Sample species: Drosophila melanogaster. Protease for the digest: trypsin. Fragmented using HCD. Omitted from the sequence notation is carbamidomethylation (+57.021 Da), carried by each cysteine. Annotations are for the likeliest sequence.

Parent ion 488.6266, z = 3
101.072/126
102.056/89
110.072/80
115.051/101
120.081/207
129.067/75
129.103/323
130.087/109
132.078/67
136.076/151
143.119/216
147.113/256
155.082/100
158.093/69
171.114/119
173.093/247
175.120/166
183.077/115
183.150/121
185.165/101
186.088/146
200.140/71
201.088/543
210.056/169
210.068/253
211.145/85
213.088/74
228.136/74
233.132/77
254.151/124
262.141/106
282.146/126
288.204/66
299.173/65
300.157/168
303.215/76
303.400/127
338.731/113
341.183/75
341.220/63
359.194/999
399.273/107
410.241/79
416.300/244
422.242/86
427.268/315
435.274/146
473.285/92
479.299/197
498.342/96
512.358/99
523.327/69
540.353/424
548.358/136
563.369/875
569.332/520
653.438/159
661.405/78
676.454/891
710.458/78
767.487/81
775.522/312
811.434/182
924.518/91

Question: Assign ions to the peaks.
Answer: [(101.07, "immonium Q"), (129.10, "y1-H2O+"), (130.09, "y1-NH3+"), (147.11, "y1+"), (200.14, "b2+"), (228.14, "internal LGG"), (262.14, "y2+"), (299.17, "internal ANI"), (341.18, "y3-H2O+"), (341.22, "internal NII"), (359.19, "y3+"), (399.27, "a4+"), (410.24, "b4-NH3+"), (427.27, "b4+"), (512.36, "a5+"), (523.33, "b5-NH3+"), (540.35, "b5+"), (569.33, "y5+"), (653.44, "b6+"), (710.46, "b7+"), (767.49, "b8+"), (811.43, "y8+"), (924.52, "y9+")]

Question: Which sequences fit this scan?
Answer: {"KANIILGGQPLPDK": "99%"}
Probably co-isolated: EAVLFLRK, charge 2, m/z 488.31; its peaks: b2+ 201.09, b3+ 300.16, y2+ 303.22, y3+ 416.30, y4+ 563.37, y5+ 676.45, y6+ 775.52